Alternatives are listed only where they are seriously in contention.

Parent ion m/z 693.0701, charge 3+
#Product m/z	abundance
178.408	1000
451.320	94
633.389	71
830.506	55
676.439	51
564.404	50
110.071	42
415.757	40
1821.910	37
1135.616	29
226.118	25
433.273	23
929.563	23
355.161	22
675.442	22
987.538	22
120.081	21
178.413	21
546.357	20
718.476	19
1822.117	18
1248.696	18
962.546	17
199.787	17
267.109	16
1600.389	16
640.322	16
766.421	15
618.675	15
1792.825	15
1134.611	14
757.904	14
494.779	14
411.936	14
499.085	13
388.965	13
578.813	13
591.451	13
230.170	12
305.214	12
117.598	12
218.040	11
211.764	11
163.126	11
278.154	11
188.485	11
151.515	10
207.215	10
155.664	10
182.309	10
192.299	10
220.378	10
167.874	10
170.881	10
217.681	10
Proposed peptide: (tmtpro)-QISPQEFIHELK(tmtpro) (99%)
Mods: a TMTpro tag on the N-terminus and a TMTpro tag on K12
Elemental formula: C83[13C]14H155N19[15N]4O26
Calculated monoisotopic mass: 2076.1865 Da
Share of listed intensity explained: 24%
Cleavages seen: 8 of 11
Taxon: Homo sapiens
Measured neutral mass: 2076.188 Da
Explained peaks:
* 110.071 = imm. H
* 120.081 = imm. F
* 305.214 = cleaved tag
* 355.161 = internal PQE
* 415.757 = y4++
* 433.273 = b1
* 451.320 = y1
* 546.357 = b2
* 564.404 = y2
* 633.389 = b3
* 675.442 = y3-H2O
* 766.421 = y10++
* 830.506 = y4
* 987.538 = b6
* 1134.611 = b7

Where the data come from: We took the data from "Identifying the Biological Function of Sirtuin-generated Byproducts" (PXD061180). In terms of species, the sample is from Homo sapiens. Sample details: strain: HCT116; material: cell lysate; extract: soluble fraction after 48-58 °C heat gradient; multiplexed treatments: water control, O-acetyl-ADP-ribose, ADP-ribose, nicotinamide, NAD, AMP (1 mM each). Protein digestion was performed with trypsin. Spectra from Orbitrap Fusion Lumos, fragmentation method HCD.